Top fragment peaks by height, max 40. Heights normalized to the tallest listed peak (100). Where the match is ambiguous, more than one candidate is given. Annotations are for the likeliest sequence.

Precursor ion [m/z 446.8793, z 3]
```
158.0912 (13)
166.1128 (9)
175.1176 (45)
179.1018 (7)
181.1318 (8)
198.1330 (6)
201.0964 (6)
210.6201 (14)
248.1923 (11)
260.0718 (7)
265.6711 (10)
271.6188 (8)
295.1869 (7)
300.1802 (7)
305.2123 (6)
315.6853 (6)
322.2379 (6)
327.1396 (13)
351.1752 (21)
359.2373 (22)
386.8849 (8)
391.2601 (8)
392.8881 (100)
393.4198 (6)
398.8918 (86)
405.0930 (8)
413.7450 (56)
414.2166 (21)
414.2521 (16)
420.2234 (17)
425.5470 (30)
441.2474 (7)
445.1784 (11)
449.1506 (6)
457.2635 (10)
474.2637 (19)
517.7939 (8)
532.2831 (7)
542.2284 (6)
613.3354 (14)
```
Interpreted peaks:
y(1) 175.1176
y(3) 359.2373
y(4) 474.2637
y(5)²⁺ 315.6853
y(7)²⁺ 413.7450
y(1)-NH3 158.0912
y(5)-NH3 613.3354
b(3)-CH4SO 449.1506
parent-H3PO4³⁺ 414.2166
parent-CH4SO³⁺ 425.5470
Peptide candidates:
  [+42.0106]-M[+15.9949]RS[+79.9663]PVRDLAR - secure, 99%
PTMs: acetylation on the N-terminus, oxidation on M1 and phosphorylation on S3; Formula: C51H92N19O19PS; Bonds covered: 5 of 9; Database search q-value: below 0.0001; Source protein: Sialin (SLC17A5, Q9NRA2); Neutral mass: 1337.616 Da; Residues whose order the peaks leave open: M1-S3, P4-V5, L8-A9

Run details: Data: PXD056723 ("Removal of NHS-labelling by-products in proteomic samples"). Organisms in this study: Homo sapiens and Bos taurus. The sample: strain: Expi293; material: cell line tryptic peptides; treatment: pooled quench conditions; extract: phosphopeptide enriched (Zr IMAC); pooled channels: Tris, hydroxylamine, methylamine quench. Enzymatic digestion was performed using trypsin. Spectra from Orbitrap Ascend, fragmentation method HCD.